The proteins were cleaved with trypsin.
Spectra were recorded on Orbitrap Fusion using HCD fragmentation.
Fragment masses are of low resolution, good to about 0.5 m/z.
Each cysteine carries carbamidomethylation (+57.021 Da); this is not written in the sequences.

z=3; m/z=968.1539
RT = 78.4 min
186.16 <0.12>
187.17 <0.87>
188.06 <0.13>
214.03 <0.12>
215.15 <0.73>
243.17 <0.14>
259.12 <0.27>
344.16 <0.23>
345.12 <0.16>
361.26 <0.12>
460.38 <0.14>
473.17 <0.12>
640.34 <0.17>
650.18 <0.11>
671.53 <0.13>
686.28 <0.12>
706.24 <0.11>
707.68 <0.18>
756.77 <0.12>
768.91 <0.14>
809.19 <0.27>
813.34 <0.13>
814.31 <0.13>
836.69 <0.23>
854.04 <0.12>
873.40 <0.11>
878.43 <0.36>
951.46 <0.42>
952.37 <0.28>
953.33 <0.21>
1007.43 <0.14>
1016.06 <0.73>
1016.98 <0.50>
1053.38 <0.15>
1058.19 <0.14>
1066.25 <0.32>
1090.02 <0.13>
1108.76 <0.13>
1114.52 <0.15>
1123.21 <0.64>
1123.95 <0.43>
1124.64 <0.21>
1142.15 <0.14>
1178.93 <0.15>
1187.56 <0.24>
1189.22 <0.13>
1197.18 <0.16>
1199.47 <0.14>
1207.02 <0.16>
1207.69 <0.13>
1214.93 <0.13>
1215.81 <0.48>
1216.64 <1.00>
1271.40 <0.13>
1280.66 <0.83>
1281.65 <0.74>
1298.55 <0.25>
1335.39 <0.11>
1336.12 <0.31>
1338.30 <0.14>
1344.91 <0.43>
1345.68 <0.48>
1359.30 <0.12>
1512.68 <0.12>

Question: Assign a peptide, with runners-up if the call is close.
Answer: TLEEGQDVEFEIVDGARGPQASNVTKL
Reliability: firm, 99%

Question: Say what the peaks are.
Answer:
ion	m/z
y3	361.26
y4	460.38
y13	1298.55
y13^2	650.18
y14^2	707.68
y15	1512.68
y15^2	756.77
y16^2	813.34
y17^2	878.43
y18^2	951.46
y19^2	1016.06
y21^2	1123.21
y22^2	1187.56
y23^2	1215.81
y24^3	854.04
y25^2	1344.91
b2	215.15
b3	344.16
b4	473.17
y2-NH3	243.17
b6-H2O	640.34
a2	187.17
b24^2 or y24-H2O^2	1271.40

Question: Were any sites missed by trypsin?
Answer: The count is 2, after R17 and K26.

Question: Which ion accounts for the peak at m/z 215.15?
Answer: m/z 215.15 corresponds to b2, i.e. the first 2 residues (TL), charge 1+.

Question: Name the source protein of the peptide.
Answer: Cold shock protein CspA (cspA, D6GPI2), residues 40 to 66.

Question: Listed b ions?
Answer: b2, b3 and b4.